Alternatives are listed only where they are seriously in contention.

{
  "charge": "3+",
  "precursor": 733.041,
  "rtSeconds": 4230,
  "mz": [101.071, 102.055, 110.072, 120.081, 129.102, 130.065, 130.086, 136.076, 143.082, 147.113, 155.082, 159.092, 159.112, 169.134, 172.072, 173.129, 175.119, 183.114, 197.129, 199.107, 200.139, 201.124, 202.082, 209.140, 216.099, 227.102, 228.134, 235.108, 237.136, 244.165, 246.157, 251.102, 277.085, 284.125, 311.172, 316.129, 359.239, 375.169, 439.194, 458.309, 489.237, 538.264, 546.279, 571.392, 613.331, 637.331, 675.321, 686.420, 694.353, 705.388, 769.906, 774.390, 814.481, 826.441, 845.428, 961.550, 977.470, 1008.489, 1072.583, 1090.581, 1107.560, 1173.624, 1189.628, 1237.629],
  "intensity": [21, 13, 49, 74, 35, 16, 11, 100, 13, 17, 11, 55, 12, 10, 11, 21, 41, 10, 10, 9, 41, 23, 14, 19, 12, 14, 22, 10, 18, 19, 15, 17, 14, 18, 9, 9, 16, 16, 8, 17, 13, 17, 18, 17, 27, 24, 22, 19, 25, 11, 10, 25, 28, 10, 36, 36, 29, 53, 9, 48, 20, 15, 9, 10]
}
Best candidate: HVSDVVGPEGLVYAVEFSHR
Probability correct: 99%
Also possible: none in contention
PTMs: none; Monoisotopic mass: 2196.0964 Da; Intensity explained: 48%; Taxon: Drosophila melanogaster; Measured neutral mass: 2196.101 Da; Order not shown by the fragments: H1-V2, S3-D4, P8-G10, F17-H19
Peak labels: 175.119 (y_1 +R), 546.279 (y_4 +FSH), 675.321 (y_5 +E), 774.390 (y_6 +V), 845.428 (y_7 +A), 1008.489 (y_8 +Y), 1107.560 (y_9 +V), 237.136 (b_2 +HV), 439.194 (b_4 +SD), 538.264 (b_5 +V), 637.331 (b_6 +V), 694.353 (b_7 +G), 977.470 (b_10 +PEG), 489.237 (b_10 2+), 1189.628 (b_12 +LV), 209.140 (a_2), 155.082 (internal GP), 199.107 (internal PE-CO), 227.102 (internal PE), 235.108 (internal YA), 284.125 (internal GPE), 102.055 (immonium E), 110.072 (immonium H), 120.081 (immonium F), 136.076 (immonium Y)

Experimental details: Derived from Drosophila melanogaster. Digestion of the proteins employed trypsin. Spectra were acquired by HCD fragmentation; the instrument was Q Exactive.